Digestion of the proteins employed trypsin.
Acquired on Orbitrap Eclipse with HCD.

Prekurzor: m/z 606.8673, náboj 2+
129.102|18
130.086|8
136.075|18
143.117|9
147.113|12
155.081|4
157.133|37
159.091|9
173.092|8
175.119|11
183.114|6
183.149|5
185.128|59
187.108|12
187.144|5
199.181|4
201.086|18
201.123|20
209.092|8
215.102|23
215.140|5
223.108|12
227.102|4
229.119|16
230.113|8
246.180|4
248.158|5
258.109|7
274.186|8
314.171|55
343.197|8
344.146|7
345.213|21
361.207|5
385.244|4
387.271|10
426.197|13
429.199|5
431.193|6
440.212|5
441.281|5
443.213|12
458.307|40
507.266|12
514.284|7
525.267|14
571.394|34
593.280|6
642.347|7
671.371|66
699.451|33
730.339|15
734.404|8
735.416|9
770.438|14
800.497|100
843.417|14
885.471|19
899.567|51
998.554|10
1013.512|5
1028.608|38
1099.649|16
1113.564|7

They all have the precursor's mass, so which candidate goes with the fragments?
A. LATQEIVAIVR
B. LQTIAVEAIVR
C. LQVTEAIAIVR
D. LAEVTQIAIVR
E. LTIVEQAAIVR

The answer is D, LAEVTQIAIVR. Series b and y, matched ions: 7 for A, 6 for B, 7 for C, 14 for D and 6 for E.

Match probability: 99%
Peak assignments: 157.133: a2, 173.092: internal AE-CO, 175.119: y1, 183.114: internal VT-H2O, 185.128: b2, 201.086: internal AE, 201.123: internal VT, 229.119: internal EV, 230.113: internal TQ, 274.186: y2, 314.171: b3, 343.197: internal TQI, 387.271: y3, 441.281: y4-NH3, 458.307: y4, 514.284: b5, 571.394: y5, 642.347: b6, 699.451: y6, 800.497: y7, 899.567: y8, 1028.608: y9, 1099.649: y10
Probably mixed in: VDIDVPNVDVK [z=2] - 147.113: y1, 215.102: b2, 246.180: y2, 361.207: y3, 443.213: b4, 671.371: y6, 770.438: y7, 885.471: y8, 998.554: y9